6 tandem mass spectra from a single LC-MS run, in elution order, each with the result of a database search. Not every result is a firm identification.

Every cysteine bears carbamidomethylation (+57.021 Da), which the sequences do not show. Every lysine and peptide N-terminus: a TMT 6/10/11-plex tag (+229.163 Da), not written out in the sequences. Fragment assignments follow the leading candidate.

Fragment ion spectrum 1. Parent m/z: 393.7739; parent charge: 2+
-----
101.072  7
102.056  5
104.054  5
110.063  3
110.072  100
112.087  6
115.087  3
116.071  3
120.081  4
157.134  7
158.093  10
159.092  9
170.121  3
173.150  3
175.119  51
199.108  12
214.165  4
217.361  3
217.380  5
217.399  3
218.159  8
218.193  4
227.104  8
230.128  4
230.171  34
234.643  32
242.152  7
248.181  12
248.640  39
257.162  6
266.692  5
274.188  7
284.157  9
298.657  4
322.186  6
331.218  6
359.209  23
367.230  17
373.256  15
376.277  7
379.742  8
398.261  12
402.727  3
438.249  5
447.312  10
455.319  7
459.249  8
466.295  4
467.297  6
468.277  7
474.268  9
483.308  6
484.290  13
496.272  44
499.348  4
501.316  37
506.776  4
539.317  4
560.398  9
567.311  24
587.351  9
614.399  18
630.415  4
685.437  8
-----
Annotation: no assignments
Peptide: unknown

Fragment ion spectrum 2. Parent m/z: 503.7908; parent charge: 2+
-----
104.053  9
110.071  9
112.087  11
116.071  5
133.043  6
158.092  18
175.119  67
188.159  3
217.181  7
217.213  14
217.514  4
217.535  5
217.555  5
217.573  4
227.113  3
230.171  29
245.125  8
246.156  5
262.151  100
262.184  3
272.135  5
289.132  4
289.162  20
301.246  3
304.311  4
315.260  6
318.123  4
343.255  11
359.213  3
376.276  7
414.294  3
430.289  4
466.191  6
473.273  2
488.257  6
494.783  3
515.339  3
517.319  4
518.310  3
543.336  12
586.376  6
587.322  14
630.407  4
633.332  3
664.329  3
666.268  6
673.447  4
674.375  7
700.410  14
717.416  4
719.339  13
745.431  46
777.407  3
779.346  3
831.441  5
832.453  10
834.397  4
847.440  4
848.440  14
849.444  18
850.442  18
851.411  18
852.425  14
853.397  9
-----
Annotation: 112.087 imm. R-NH3; 158.092 y1-NH3; 175.119 y1; 230.171 intact tag; 245.125 y2-NH3; 262.151 y2; 315.260 a1; 343.255 b1; 430.289 b2; 494.783 precursor-H2O++; 517.319 b3; 630.407 b4; 664.329 y6; 745.431 b5
Peptide: ISSLDSR (prob. 0.75)

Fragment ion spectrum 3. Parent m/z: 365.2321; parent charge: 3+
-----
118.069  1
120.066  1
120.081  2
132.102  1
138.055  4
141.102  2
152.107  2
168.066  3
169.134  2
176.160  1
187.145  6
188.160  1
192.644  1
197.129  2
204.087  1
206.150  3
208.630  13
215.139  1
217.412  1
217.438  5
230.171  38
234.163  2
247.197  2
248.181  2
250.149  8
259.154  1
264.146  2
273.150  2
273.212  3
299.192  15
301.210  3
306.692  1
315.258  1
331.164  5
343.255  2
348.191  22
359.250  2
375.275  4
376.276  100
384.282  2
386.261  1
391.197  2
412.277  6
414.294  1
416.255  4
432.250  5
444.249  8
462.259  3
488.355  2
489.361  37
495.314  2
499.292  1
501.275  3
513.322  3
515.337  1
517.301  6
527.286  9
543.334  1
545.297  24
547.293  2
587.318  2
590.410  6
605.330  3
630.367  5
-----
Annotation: no assignments
Peptide: unassigned

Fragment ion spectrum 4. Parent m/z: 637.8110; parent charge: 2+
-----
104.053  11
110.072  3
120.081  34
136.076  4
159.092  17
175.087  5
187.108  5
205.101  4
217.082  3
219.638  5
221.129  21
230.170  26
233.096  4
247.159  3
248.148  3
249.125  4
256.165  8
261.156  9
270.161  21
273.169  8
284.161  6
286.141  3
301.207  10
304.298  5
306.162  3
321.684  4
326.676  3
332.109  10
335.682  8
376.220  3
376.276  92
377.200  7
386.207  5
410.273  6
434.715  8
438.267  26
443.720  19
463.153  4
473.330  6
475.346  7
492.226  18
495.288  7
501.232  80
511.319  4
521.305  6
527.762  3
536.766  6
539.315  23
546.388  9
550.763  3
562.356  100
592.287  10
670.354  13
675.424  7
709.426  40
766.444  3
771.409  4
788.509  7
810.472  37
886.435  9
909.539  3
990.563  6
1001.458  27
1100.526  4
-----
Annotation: no assignments
Peptide: not identified
Seems to contain ions of: AHTMTDDVTFWK/3 at m/z 637.34, with 376.276 y1; 438.267 b2; 539.315 b3; 562.356 y2; 670.354 b4; 709.426 y3; 810.472 y4; 909.539 y5; 1001.458 b7; 1100.526 b8

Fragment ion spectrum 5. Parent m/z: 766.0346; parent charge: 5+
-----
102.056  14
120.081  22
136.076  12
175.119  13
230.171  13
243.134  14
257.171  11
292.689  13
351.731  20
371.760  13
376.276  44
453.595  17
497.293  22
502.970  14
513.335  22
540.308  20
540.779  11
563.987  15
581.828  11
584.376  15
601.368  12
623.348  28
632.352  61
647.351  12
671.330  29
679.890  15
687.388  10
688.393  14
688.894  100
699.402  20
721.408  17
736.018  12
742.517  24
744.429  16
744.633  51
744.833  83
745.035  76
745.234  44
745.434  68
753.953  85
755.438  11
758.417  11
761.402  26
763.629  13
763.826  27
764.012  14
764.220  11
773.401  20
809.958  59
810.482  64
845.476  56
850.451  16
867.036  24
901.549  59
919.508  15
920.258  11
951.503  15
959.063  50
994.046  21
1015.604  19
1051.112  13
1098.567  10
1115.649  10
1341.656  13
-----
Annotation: no assignments
Peptide: unknown

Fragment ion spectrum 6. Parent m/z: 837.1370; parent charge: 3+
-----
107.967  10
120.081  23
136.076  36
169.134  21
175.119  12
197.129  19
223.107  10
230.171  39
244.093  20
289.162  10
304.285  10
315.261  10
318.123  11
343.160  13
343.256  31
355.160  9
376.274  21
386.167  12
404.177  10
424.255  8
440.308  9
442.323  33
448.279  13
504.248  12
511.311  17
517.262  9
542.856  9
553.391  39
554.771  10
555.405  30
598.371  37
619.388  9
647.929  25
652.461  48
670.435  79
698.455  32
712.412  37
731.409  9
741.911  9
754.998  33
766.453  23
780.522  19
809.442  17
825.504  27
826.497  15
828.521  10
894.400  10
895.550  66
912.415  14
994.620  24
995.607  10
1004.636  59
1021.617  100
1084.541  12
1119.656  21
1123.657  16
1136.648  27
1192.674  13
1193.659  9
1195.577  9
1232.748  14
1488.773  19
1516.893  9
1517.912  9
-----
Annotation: no assignments
Peptide: no peptide assigned

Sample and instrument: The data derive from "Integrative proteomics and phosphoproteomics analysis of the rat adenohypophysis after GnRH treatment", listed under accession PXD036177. Sampled organism(s): Rattus norvegicus. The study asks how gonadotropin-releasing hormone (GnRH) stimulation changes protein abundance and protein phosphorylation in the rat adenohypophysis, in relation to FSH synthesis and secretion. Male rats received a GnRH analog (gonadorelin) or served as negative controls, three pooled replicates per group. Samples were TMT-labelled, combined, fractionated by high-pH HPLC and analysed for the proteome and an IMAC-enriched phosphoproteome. Sample conditions: material: adenohypophysis; multiplexed conditions: negative control and GnRH (gonadorelin) treated. The digest was prepared with trypsin. Note that the data were acquired on Q Exactive HF with HCD fragmentation.